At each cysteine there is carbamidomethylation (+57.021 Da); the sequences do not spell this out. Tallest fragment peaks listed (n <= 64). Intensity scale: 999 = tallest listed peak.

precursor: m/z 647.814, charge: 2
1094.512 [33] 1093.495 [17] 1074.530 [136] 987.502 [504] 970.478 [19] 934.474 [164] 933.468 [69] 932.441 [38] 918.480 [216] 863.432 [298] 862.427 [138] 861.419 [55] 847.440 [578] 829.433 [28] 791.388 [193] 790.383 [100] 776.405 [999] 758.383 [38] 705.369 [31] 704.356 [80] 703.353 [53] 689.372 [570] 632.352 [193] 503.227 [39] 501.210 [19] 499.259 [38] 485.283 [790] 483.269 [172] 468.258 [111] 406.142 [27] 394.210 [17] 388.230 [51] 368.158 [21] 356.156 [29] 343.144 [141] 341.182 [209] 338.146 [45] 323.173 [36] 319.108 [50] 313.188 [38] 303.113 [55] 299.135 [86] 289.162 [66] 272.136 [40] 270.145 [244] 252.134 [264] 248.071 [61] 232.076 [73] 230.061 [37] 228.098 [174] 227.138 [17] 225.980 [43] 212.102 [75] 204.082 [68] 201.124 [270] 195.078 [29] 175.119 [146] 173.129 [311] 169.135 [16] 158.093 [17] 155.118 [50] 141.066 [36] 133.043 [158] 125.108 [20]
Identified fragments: y1 +R 175.119; y6 705.369; y7 +A 776.405; y8 +A 847.440; b2 +CS 248.071; b7 703.353; b8 +S 790.383; y1-NH3 158.093; y7-H2O 758.383; y8-H2O 829.433; b2-H2O 230.061; b5-H2O 501.210; a1 133.043; internal SCA 319.108
Peptide call: CSSLAALSCAVR, likely, 65% or CSLSAALSCAVR, unlikely, 30%
These differ by one swap of neighbours.

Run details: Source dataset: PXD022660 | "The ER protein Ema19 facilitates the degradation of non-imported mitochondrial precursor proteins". Organisms in this study: Chlamydomonas reinhardtii and Saccharomyces cerevisiae. Sample details: material: cell lysate; medium: full medium with 2% glucose; extract: GFP-Trap co-immunoprecipitation, on-bead tryptic digest. enzyme=trypsin. MS/MS acquired on Q Exactive HF. Processing: isotope clusters collapsed and converted to charge 1; other peaks left as measured.